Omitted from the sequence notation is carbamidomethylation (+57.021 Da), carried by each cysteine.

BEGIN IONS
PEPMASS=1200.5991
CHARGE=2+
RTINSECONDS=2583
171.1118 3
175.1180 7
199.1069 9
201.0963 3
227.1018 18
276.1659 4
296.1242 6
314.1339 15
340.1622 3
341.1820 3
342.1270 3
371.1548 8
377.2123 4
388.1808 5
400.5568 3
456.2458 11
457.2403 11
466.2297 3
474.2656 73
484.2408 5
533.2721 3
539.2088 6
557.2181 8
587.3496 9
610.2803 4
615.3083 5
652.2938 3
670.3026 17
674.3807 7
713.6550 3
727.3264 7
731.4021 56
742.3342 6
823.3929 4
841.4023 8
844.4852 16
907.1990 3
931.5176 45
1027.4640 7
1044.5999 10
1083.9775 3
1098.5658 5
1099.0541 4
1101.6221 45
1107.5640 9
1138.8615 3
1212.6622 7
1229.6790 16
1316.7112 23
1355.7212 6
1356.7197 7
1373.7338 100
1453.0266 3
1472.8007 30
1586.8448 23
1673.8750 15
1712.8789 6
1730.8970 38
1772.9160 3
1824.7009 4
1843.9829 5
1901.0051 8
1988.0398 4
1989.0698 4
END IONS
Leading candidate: ADPESGLGSNVGSQGLSIGSLPTTR (0.99)
Error: -3.8 ppm
Bond coverage: 22 of 24
Taxon: Flavobacterium johnsoniae
Observed mass: 2399.184 Da
Peptide ends: one end was not made by the enzyme
Residues whose order the peaks leave open: A1-D2, P3-E4
Fragment assignments: y_14 (1373.7338), y_4 (474.2656), y_7 (731.4021), y_9 (931.5176), y_11 (1101.6221), y_18 (1730.8970), y_15 (1472.8007), y_13 (1316.7112), y_16 (1586.8448), internal PE (227.1018), b_7 (670.3026), y_8 (844.4852), y_12 (1229.6790), y_17 (1673.8750), internal PES (314.1339), y_4-NH3 (457.2403), y_10 (1044.5999), internal PT (199.1069), y_5 (587.3496), y_23++ (1107.5640), y_20 (1901.0051), b_6 (557.2181), internal PESG (371.1548), y_1 (175.1180), y_6 (674.3807), b_11 (1027.4640), b_8 (727.3264), y_12-NH3 (1212.6622), y_14-H2O iso1 (1356.7197), y_18-H2O (1712.8789), b_6-H2O (539.2088), y_14-H2O (1355.7212), internal PES-H2O (296.1242), y_19 (1843.9829), internal PESGL (484.2408), y_23-H2O++ (1098.5658), y_23-NH3++ (1099.0541), y_2 (276.1659), y_3 (377.2123), y_21 (1988.0398), b_7-H2O (652.2938), internal DPE (342.1270), internal GL (171.1118)

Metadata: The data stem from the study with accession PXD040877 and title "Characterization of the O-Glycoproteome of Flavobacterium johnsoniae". The sample was sourced from Flavobacterium johnsoniae UW101. Sample conditions: strain: UW101; extract: SDS-PAGE gel bands, trypsin digest. enzyme=trypsin. Note that the instrument was Orbitrap Fusion Lumos.